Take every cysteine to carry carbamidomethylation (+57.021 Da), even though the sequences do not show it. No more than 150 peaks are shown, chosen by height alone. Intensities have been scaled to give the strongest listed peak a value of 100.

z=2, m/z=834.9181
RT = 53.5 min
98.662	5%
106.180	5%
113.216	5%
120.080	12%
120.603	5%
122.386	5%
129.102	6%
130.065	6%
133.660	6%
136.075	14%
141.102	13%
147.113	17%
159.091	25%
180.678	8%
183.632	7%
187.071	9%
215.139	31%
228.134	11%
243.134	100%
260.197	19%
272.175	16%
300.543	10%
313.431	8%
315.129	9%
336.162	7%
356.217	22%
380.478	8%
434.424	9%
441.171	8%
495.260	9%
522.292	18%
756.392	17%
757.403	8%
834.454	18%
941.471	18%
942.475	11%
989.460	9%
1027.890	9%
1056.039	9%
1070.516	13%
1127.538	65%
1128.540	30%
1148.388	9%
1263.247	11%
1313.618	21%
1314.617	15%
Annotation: 120.080 is Imm-F, 129.102 is y1-H2O+, 147.113 is y1+, 159.091 is Imm-W, 187.071 is internal-GE, 215.139 is a2+, 243.134 is b2+, 260.197 is y2+, 315.129 is internal-EGQ, 356.217 is b3+, 522.292 is y4+, 756.392 is y6+, 941.471 is y8+, 942.475 is y8+ iso1, 1070.516 is y9+, 1127.538 is y10+, 1128.540 is y10+ iso1, 1313.618 is y11+, 1314.617 is y11+ iso1
First choice: IELWGEGQSFFDIK
P(correct): 99%
Molecular formula: C79H113N17O23
Mass error: +1.3 ppm
Matched intensity: 66%
Backbone bonds with an ion: 9 of 13
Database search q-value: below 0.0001

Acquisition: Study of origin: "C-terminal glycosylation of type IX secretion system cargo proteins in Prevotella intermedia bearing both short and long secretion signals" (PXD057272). This one is from Prevotella intermedia ATCC 25611 = DSM 20706. Experimental condition: strain: ATCC 25611; medium: brain-heart infusion and tryptic soy broth with hemin, vitamin K and cysteine; time: 24 h growth. Protein digestion was performed with trypsin. MS/MS acquired on Orbitrap Fusion Lumos.